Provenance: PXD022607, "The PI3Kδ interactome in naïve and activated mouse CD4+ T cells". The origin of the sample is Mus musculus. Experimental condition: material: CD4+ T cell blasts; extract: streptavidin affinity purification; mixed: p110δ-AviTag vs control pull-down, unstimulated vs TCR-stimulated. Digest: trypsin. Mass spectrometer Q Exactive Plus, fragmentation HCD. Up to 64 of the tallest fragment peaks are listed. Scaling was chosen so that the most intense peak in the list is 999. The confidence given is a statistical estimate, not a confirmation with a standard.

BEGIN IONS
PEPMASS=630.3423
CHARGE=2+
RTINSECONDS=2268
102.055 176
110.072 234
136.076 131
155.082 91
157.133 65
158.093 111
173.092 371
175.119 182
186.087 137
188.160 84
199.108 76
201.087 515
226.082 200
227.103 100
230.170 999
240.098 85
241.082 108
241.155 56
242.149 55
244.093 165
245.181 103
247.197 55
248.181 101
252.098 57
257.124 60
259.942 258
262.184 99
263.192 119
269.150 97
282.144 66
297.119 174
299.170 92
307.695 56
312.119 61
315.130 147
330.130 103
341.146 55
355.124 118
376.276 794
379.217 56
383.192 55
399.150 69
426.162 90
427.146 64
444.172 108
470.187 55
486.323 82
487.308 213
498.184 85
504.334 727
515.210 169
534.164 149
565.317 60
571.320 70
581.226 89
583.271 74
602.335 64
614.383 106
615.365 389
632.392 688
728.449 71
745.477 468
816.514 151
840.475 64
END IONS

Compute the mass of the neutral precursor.
Result 1258.670 Da; calc: (m/z − 1.00728) × 2.

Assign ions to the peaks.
{"102.055": "imm(E)", "158.093": "int. NA-CO", "173.092": "a2", "186.087": "int. NA", "201.087": "b2", "226.082": "int. EN-H2O", "230.170": "whole tag", "242.149": "int. LQ", "244.093": "int. EN", "257.124": "int. QQ", "297.119": "int. ENA-H2O", "299.170": "int. NAL", "312.119": "b3-H2O", "315.130": "int. ENA", "330.130": "b3", "376.276": "y1", "426.162": "b4-H2O", "427.146": "b4-NH3", "444.172": "b4", "486.323": "y2-H2O", "487.308": "y2-NH3", "498.184": "b5-NH3", "504.334": "y2", "515.210": "b5", "614.383": "y3-H2O", "615.365": "y3-NH3", "632.392": "y3", "728.449": "y4-NH3", "745.477": "y4", "816.514": "y5"}

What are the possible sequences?
AEENALQQK[TMT6plex]
ID confidence: 99%

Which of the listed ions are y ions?
y1, y2, y3, y4 and y5.